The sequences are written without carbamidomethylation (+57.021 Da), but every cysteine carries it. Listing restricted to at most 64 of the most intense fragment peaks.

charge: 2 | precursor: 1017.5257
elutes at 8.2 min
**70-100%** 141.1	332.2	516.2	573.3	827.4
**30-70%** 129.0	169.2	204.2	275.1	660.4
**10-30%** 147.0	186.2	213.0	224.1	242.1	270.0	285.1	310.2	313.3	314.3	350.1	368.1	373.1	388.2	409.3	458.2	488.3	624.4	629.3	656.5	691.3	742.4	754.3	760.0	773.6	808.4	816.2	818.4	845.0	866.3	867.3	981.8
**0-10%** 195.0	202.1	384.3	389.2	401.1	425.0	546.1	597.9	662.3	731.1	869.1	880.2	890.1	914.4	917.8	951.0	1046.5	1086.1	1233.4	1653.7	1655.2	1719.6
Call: APPDGMSGPRPVVLSGPSGAGK (very strong)
Modified residues: none
Calculated mass: 2033.0364 Da
Error: +0.2 ppm
Backbone bonds with an ion: 10 of 21
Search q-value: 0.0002
Fragment ions: 204.2 -> y2 | 275.1 -> y3 | 332.2 -> y4 | 516.2 -> y6 | 573.3 -> y7 | 660.4 -> y8 | 773.6 -> y9 | 827.4 -> y18(2+) | 169.2 -> b2 | 656.5 -> b7 | 760.0 -> b16(2+) | 129.0 -> y1-H2O | 186.2 -> y2-H2O | 818.4 -> y18-H2O(2+) | 1046.5 -> b11-NH3 | 141.1 -> a2

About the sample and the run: Spectral libraries for DIA and PRM assays of viral proteins were also generated. The proteins were cleaved with trypsin. The instrument in this experiment was Orbitrap Fusion Lumos. Fragment tolerance: 0.5 m/z.